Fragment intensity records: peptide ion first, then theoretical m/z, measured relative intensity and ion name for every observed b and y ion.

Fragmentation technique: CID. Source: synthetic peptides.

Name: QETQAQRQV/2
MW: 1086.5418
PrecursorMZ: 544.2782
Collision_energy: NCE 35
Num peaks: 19
246.145 17 y2
258.108 19 b2
301.174 5 y5 2+
359.156 10 b3
365.204 1 y6 2+
402.246 100 y3
415.728 27 y7 2+
421.709 16 b7 2+
480.249 24 y8 2+
485.739 84 b8 2+
487.215 8 b4
530.305 69 y4
558.252 5 b5
601.342 54 y5
686.310 11 b6
729.400 7 y6
830.448 43 y7
842.411 21 b7
959.490 7 y8

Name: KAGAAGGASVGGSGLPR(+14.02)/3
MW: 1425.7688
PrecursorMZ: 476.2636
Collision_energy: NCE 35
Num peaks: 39
143.597 1 y2 2+
189.135 3 y1
200.139 2 b2
228.632 1 b6 2+
228.650 1 y4 2+
257.161 1 b3
272.166 11 y5 2+
286.187 47 y2
292.661 2 b8 2+
300.677 11 y6 2+
328.198 9 b4
329.188 17 y7 2+
336.177 7 b9 2+
378.722 14 y8 2+
385.711 64 b10 2+
399.271 25 y3
414.222 63 b11 2+
422.238 8 y9 2+
442.733 20 b12 2+
456.293 88 y4
457.756 17 y10 2+
486.267 23 y11 2+
513.278 4 b7
514.778 25 y12 2+
543.325 28 y5
571.302 49 b15 2+
584.315 11 b8
585.815 1 y14 2+
600.346 53 y6
614.326 2 y15 2+
619.828 5 b16 2+
649.844 2 y16 2+
657.368 100 y7
671.347 29 b9
756.436 5 y8
770.416 37 b10
827.437 12 b11
843.468 2 y9
884.458 5 b12

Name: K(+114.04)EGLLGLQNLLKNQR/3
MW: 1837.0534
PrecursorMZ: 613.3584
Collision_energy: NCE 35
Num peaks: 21
372.188 5 b2
417.220 6 y3
429.209 1 b3
443.267 1 y7 2+
507.296 3 y8 2+
542.293 4 b4
545.315 7 y4
563.838 2 y9 2+
590.838 2 b10 2+
592.349 16 y10 2+
648.891 23 y11 2+
655.377 4 b5
658.399 7 y5
705.433 4 y12 2+
712.399 2 b6
733.944 100 y13 2+
771.484 2 y6
798.465 8 y14 2+
825.483 2 b7
885.526 3 y7
1013.585 1 y8

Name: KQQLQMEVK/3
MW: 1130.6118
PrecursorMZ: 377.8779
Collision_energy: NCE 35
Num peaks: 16
147.113 4 y1
246.181 9 y2
249.655 16 b4 2+
253.636 7 y4 2+
257.161 4 b2
313.685 77 b5 2+
317.665 14 y5 2+
385.219 28 b3
438.236 5 y7 2+
443.726 5 b7 2+
493.260 9 b8 2+
498.303 28 b4
502.266 4 y8 2+
506.264 100 y4
626.362 9 b5
634.323 23 y5

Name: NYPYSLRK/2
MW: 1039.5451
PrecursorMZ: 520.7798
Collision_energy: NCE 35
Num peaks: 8
278.114 13 b2
375.166 3 b3
382.227 48 y6 2+
463.758 8 y7 2+
503.330 9 y4
666.393 5 y5
763.446 100 y6
894.447 2 b7

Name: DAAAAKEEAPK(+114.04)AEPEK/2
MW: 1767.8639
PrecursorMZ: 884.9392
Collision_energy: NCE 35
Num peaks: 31
258.108 6 b3
329.146 12 b4
373.208 41 y3
400.183 18 b5
502.251 8 y4
528.278 5 b6
573.288 14 y5
621.304 1 y10 2+
657.320 21 b7
685.352 28 y11 2+
720.870 14 y12 2+
747.365 2 b14 2+
756.389 22 y13 2+
786.363 25 b8
791.907 17 y14 2+
811.886 12 b15 2+
815.426 4 y6
827.426 51 y15 2+
857.400 40 b9
912.479 100 y7
954.453 1 b10
983.516 57 y8
1112.558 45 y9
1196.591 14 b11
1241.601 78 y10
1267.628 16 b12
1369.696 25 y11
1396.670 54 b13
1440.733 13 y12
1511.770 2 y13
1622.766 1 b15

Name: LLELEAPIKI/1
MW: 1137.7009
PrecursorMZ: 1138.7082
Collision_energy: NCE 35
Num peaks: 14
356.218 7 b3
373.281 2 y3
469.302 5 b4
470.334 100 y4
541.371 55 y5
598.345 6 b5
669.382 21 b6
670.413 13 y6
766.435 24 b7
783.497 31 y7
879.519 25 b8
912.540 15 y8
1007.614 32 b9
1025.624 42 y9

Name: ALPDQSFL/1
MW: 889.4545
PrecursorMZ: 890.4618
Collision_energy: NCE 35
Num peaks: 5
494.261 2 y4
525.267 3 b5
612.299 7 b6
706.341 100 y6
759.367 22 b7

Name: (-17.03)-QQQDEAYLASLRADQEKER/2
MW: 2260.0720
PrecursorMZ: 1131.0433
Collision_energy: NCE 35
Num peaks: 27
368.156 3 b3
432.257 6 y3
483.183 4 b4
561.299 1 y4
612.226 4 b5
651.842 1 y11 2+
683.263 7 b6
689.358 38 y5
708.384 2 y12 2+
786.868 1 b14 2+
789.915 2 y13 2+
804.385 3 y6
825.434 15 y14 2+
846.326 4 b7
875.422 7 y7
889.955 100 y15 2+
947.469 4 y16 2+
959.411 1 b8
1011.498 2 y17 2+
1043.987 2 b18 2+
1231.639 1 y10
1386.665 4 b12
1457.702 2 b13
1572.729 62 b14
1700.787 2 b15
1829.830 6 b16
1957.925 2 b17